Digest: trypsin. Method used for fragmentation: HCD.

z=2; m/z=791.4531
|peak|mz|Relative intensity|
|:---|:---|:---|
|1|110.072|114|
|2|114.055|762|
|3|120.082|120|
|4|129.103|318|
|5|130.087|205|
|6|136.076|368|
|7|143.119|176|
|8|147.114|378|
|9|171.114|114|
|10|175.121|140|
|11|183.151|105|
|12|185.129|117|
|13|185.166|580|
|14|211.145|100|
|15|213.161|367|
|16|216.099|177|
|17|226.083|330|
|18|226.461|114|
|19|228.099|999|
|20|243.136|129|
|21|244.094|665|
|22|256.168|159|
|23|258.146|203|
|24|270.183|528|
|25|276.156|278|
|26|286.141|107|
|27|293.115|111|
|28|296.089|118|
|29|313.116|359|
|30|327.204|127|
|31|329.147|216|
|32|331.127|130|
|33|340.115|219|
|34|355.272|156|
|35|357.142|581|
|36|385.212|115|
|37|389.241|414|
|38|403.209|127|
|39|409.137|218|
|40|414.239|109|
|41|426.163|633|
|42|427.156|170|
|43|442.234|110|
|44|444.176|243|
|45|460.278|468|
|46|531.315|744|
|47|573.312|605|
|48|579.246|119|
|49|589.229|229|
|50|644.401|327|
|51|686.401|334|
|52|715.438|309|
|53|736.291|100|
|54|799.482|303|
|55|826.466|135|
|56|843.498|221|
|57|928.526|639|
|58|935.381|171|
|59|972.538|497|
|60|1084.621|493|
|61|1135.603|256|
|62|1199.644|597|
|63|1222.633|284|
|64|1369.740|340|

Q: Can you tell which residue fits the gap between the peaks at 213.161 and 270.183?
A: Peak-to-peak difference 57.022; matches glycine (G), residue mass 57.021.

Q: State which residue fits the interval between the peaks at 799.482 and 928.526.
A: For a gap of 129.044, the match is glutamate (E), with residue mass 129.043.

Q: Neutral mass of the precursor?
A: 1580.892 Da. Working: subtract the proton mass 1.00728 from the m/z, then multiply by 2.

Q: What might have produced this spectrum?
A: VLGIDGVELIGINNR (confident, 99%)

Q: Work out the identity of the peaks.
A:
y1	175.121
a2	185.166
b2	213.161
b3	270.183
internal-GID	286.141
internal-IDGV	385.212
y3	403.209
y5	573.312
y6	686.401
y7	799.482
y8	928.526
y10	1084.621
y11	1199.644
y13	1369.740

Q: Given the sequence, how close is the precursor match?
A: That is an error of +1.9 ppm, since the calculated m/z is 791.4516.

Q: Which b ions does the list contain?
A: b2 and b3.

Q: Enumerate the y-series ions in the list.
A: y1, y3, y5, y6, y7, y8, y10, y11 and y13.